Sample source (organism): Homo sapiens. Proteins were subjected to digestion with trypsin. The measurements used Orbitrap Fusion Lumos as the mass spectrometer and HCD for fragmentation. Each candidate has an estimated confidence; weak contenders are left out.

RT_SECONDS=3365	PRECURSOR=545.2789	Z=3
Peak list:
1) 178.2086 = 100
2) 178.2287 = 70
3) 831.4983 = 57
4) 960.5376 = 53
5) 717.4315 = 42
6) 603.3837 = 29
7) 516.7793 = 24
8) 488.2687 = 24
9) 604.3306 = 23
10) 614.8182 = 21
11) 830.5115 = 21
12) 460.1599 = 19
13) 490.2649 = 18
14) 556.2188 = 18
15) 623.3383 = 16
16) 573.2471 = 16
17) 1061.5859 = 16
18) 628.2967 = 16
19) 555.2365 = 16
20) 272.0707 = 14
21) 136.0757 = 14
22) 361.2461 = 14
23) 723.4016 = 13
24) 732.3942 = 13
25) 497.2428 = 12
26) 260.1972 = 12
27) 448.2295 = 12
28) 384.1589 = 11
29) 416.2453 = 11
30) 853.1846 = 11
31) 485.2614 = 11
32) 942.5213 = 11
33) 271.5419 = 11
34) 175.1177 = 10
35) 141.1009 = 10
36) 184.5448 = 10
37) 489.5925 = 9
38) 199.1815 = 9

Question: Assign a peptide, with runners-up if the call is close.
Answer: QC[+57.0215]GNLTEDLK[+114.0429]TIK - 0.99

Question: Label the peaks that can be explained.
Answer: 260.1972 is y2 | 272.0707 is b2-17 | 361.2461 is y3 | 460.1599 is b4 | 555.2365 is b5-18 | 556.2188 is b5-17 | 573.2471 is b5 | 603.3837 is y4 | 628.2967 is b10-18(2+) | 831.4983 is y6 | 942.5213 is y7-18 | 960.5376 is y7 | 1061.5859 is y8

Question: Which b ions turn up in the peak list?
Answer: b4 and b5.

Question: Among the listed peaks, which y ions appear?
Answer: y2, y3, y4, y6, y7 and y8.

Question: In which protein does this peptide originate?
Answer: Kinesin-like protein KIF11 (KIF11, P52732), residues 703 to 715.